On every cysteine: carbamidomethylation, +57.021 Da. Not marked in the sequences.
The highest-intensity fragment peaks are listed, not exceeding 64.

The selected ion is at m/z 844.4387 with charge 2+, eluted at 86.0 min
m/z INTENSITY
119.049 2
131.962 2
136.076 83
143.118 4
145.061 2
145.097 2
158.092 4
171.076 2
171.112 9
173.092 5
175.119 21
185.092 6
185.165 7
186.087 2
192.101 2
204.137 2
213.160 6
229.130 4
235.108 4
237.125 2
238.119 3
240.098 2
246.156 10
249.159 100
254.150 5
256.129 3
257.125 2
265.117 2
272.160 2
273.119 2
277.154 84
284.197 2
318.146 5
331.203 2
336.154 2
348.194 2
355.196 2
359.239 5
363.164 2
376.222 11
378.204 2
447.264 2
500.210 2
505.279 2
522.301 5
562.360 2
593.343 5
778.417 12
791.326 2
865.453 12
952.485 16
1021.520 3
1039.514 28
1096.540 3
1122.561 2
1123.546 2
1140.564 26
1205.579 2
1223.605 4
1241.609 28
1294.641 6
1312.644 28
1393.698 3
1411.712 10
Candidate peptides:
* YLVATTSSSGQAYIAR (99%)
Calculated mass: 1686.8577 Da; Bond coverage: 13 of 15; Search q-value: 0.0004; Residues the ladder does not order: Y1-L2, G10-Q11
Peak labels: {"y1 +R": 175.119, "y2 +A": 246.156, "y3 +I": 359.239, "y4 +Y": 522.301, "y5 +A": 593.343, "y7 +GQ": 778.417, "y8 +S": 865.453, "y9 +S": 952.485, "y10 +S": 1039.514, "y11 +T": 1140.564, "y12 +T": 1241.609, "y13 +A": 1312.644, "y14 +V": 1411.712, "b2 +YL": 277.154, "b3 +V": 376.222, "b4 +A": 447.264, "y1-NH3": 158.092, "y2-NH3": 229.130, "y4-NH3": 505.279, "y11-H2O": 1122.561, "y11-NH3": 1123.546, "y12-H2O": 1223.605, "y13-H2O": 1294.641, "y14-H2O": 1393.698, "a2": 249.159, "internal-VA-CO": 143.118, "internal-SG": 145.061, "internal-AT-CO": 145.097, "internal-VA": 171.112, "internal-AT": 173.092, "internal-LV-CO": 185.165, "internal-GQ": 186.087, "internal-LV": 213.160, "internal-AY": 235.108, "internal-VAT-H2O": 254.150, "internal-GQA": 257.125, "internal-VAT": 272.160, "internal-SGQ": 273.119, "internal-LVA": 284.197, "internal-AYI": 348.194, "internal-QAY": 363.164, "imm(Y)": 136.076}

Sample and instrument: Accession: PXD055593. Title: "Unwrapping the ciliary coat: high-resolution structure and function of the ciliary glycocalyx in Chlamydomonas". Taxonomy: Chlamydomonas reinhardtii. The study characterises the ciliary glycocalyx of Chlamydomonas reinhardtii, whose main component is the mucin-like glycoprotein FMG1B, using cryo-EM, cryo-ET and proteomics, and compares wild type with fmg1b and fmg1a-fmg1b mutants. The runs deposited here are in-source CID LC-MS/MS analyses of isolated cilia from the wild-type strain, used to identify N-glycosites of FMG1B. Peptides were produced with trypsin as the protease. The fragmentation method was HCD, and the measurements were made on Q Exactive HF.